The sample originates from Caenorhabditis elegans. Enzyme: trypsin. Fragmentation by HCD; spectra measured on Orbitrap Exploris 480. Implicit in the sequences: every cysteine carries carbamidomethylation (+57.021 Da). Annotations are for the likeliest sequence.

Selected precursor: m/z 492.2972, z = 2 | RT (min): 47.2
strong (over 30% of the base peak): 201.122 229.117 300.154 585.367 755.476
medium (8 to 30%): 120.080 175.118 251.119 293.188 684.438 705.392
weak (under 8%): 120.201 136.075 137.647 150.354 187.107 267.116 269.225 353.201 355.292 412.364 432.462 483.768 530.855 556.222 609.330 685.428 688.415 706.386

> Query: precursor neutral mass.
It comes to 982.580 Da, via (m/z − 1.00728) × 2.

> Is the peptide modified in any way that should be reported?
Modifications to report: none.

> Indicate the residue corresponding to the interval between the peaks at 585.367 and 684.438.
gap=99.071; residue=valine (V); residue mass=99.068

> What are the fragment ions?
175.118: y1, 201.122: a2, 229.117: b2, 293.188: y5^2+, 300.154: b3, 585.367: y5, 684.438: y6, 755.476: y7

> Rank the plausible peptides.
DLAVPLSLR
Estimated confidence: fairly high

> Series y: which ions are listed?
y1, y5, y6 and y7.

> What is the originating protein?
Double-strand telomeric DNA-binding proteins 2 (tebp-2, Q22429), residues 235 to 243.